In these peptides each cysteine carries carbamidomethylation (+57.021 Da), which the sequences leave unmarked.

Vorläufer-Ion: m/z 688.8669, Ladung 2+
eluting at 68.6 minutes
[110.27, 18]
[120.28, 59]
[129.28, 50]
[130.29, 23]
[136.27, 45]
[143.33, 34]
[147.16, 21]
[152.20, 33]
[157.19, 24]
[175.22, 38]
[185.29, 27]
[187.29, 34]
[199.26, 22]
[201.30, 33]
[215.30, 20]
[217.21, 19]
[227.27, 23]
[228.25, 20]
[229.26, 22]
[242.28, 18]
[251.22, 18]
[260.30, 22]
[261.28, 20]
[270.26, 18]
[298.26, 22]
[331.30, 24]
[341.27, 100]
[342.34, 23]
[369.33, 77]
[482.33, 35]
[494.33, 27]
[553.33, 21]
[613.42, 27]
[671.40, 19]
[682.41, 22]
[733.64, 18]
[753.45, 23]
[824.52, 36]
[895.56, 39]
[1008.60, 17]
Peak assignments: 341.27 a(4), 369.33 b(4), 136.27 Y immonium, 895.56 y(9), 824.52 y(8), 482.33 b(5), 494.33 y(4), 331.30 y(3), 753.45 y(7), 199.26 b(2), 682.41 y(6), 260.30 y(2), 147.16 y(1), 553.33 b(6), 242.28 y(2)-H2O, 1008.60 y(10)
Possible peptides:
* [Gln->pyro-Glu]-QSGILAAAGMYALK (prob. 0.99)
Modifications: cyclisation to pyroglutamate on the N-terminus
Calculated mass: 1375.7170 Da
Error: +1.7 ppm
Share of listed intensity explained: 46%
Cleavages seen: 10 of 13
From protein: Low specificity L-threonine aldolase (ltaE, P58319)
Taxon: Escherichia coli

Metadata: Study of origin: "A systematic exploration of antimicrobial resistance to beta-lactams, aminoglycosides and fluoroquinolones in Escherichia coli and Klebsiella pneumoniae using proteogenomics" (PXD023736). The material is from Escherichia coli. Clinical Escherichia coli and Klebsiella pneumoniae isolates were profiled by whole genome sequencing, broth microdilution susceptibility testing and shotgun proteomics to see which antimicrobial resistance proteins can be detected by LC-MS/MS and explain resistance to beta-lactams, aminoglycosides and fluoroquinolones. Protein abundances, including porins, were compared between resistant and susceptible isolates. Recorded for this sample: material: cell pellet; medium: Mueller-Hinton II broth; time: overnight culture. Enzyme: trypsin. Setup: Orbitrap Fusion Lumos, HCD. Fragment m/z values are accurate only to about 0.5.